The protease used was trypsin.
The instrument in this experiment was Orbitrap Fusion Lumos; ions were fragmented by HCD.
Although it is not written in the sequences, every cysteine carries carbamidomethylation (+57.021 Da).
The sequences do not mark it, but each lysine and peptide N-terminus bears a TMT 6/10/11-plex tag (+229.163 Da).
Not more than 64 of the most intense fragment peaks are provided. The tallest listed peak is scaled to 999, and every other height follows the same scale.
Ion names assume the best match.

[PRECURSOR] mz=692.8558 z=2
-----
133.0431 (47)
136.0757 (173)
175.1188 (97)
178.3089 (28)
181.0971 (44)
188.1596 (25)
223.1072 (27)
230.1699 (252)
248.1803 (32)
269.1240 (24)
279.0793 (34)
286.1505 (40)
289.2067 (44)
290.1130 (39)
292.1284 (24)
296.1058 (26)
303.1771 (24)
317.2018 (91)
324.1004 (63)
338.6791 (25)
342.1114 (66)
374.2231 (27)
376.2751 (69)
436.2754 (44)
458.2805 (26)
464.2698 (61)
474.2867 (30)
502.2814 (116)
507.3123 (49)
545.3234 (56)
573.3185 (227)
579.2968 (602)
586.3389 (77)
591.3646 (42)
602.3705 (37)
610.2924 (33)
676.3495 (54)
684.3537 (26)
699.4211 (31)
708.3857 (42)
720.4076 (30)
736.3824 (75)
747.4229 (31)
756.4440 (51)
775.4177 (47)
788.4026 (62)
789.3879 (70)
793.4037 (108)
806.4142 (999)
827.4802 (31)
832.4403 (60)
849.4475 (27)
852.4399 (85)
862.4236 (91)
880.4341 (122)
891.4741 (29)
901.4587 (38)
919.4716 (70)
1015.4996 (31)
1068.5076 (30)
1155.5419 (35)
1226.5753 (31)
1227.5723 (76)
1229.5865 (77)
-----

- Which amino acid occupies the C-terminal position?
  It is arginine (R).

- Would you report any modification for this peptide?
  None to report.

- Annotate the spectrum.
  136.0757 → imm. Y
175.1188 → y1
230.1699 → cleaved tag
286.1505 → y2-NH3
289.2067 → a1
292.1284 → int(YQ)
303.1771 → y2
317.2018 → b1
436.2754 → a2
464.2698 → b2
579.2968 → b3
610.2924 → y5
676.3495 → b4
747.4229 → a5
775.4177 → b5
788.4026 → y7-H2O
789.3879 → y7-NH3
806.4142 → y7
832.4403 → b6
891.4741 → a7
901.4587 → b7-H2O
919.4716 → b7
1068.5076 → y9

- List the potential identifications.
  #1 SFDPVGSYQR, probability 0.99